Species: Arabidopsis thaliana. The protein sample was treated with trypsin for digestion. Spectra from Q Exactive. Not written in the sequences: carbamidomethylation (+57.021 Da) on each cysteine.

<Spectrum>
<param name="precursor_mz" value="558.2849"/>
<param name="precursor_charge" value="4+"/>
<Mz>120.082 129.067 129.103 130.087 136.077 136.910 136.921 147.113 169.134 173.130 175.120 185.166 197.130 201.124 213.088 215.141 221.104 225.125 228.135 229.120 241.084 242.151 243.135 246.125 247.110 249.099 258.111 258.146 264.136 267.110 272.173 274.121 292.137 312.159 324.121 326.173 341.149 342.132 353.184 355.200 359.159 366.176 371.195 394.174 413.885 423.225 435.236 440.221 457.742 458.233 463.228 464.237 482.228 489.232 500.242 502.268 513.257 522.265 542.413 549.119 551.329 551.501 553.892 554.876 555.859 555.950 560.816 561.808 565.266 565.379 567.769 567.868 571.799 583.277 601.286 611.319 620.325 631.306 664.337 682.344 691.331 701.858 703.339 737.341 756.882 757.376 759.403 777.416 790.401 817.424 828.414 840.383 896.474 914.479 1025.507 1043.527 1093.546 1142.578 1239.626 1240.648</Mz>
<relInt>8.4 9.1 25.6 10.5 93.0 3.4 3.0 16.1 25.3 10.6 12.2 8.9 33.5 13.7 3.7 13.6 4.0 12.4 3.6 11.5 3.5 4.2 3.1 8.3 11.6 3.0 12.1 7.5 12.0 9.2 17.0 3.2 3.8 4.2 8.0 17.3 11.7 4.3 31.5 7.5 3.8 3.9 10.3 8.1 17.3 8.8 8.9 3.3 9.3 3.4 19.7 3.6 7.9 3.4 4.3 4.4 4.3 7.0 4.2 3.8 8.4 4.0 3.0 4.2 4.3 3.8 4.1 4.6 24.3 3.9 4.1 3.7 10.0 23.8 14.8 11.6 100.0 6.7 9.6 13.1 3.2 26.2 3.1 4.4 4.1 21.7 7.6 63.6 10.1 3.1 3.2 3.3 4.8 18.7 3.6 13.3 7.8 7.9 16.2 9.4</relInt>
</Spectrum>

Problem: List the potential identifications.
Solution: ELQETVQYPVEHPEKFEK [firm]

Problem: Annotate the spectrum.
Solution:
* 120.082 = imm. F
* 129.103 = y1-H2O
* 130.087 = y1-NH3
* 136.077 = imm. Y
* 147.113 = y1
* 169.134 = internal-PV-CO
* 173.130 = internal-TV-CO
* 197.130 = internal-PV
* 201.124 = internal-TV
* 215.141 = a2
* 225.125 = b2-H2O
* 228.135 = internal-VQ
* 229.120 = internal-VE
* 242.151 = internal-LQ
* 243.135 = b2
* 249.099 = internal-EH-H2O
* 258.111 = internal-QE
* 258.146 = y2-H2O
* 267.110 = internal-EH
* 326.173 = internal-PVE
* 341.149 = internal-QET-H2O
* 353.184 = b3-H2O
* 355.200 = internal-PEK
* 359.159 = internal-QET
* 366.176 = internal-VEH
* 371.195 = b3
* 413.885 = y10³⁺
* 423.225 = y3
* 457.742 = y7²⁺
* 482.228 = b4-H2O
* 500.242 = b4
* 502.268 = internal-PEKF
* 513.257 = y8-H2O²⁺
* 522.265 = y8²⁺
* 551.329 = y4
* 571.799 = y9²⁺
* 583.277 = b5-H2O
* 601.286 = b5
* 611.319 = y10-H2O²⁺
* 620.325 = y10²⁺
* 682.344 = b6-H2O
* 701.858 = y11²⁺
* 756.882 = y12-H2O²⁺
* 757.376 = y12-NH3²⁺
* 759.403 = y6-H2O
* 777.416 = y6
* 828.414 = b7
* 896.474 = y7-H2O
* 914.479 = y7
* 1025.507 = y8-H2O
* 1043.527 = y8
* 1142.578 = y9

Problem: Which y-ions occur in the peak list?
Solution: y1, y3, y4, y6, y7, y8, y9, y10 and y11.

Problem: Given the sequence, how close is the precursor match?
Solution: m/z calculated: 558.2811. Resulting error: +6.8 ppm.